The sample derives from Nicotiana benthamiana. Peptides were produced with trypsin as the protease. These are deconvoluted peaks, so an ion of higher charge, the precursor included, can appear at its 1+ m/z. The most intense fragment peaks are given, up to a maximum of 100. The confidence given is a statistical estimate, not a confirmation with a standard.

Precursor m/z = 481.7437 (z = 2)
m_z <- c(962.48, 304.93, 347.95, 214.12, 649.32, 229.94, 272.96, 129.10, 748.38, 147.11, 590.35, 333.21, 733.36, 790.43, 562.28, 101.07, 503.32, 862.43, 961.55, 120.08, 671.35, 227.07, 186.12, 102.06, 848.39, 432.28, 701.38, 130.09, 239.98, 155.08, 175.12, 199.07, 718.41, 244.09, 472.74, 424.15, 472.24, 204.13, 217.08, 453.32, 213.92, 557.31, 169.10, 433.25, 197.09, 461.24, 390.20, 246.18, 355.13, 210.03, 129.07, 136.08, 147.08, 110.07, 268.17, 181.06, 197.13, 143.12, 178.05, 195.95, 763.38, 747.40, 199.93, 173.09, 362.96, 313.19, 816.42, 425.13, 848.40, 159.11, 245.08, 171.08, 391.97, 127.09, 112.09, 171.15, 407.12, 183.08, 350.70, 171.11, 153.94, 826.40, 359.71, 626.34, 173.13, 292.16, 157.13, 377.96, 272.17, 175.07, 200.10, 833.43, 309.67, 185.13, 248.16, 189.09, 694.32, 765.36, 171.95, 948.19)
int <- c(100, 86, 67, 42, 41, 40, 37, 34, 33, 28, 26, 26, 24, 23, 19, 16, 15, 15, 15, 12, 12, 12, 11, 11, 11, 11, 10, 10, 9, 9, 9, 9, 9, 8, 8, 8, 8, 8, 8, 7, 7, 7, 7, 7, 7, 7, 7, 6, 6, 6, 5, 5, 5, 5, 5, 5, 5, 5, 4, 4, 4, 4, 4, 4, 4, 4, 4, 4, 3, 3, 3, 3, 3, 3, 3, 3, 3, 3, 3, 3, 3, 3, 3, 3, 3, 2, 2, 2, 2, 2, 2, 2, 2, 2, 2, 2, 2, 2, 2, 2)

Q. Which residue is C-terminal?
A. The residue is lysine (K).

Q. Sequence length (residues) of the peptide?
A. 9 residues in total.

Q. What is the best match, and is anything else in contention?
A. EDQSAVSVK (secure, 99%)

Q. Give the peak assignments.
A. 147.11 = y1, 246.18 = y2, 333.21 = y3, 432.28 = y4, 503.32 = y5, 590.35 = y6, 718.41 = y7, 359.71 = y7++, 833.43 = y8, 245.08 = b2, 129.10 = y1-H2O, 130.09 = y1-NH3, 701.38 = y7-NH3, 350.70 = y7-H2O++, 227.07 = b2-H2O, 355.13 = b3-H2O, 102.06 = a1, 217.08 = a2, 472.74 = prec-H2O++, 962.48 = prec, 101.07 = Imm-Q

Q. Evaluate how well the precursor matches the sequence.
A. The m/z should be 481.7431 in theory, so the error is +1.3 ppm.

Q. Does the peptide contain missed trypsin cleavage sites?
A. There are none.

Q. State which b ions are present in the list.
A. b2.

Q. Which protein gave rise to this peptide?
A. DNA-directed RNA polymerase subunit beta (LOC104242124, A0A1U7Y851, Nicotiana sylvestris), residues 211 to 219 (not unique: other genes encoding it, 3).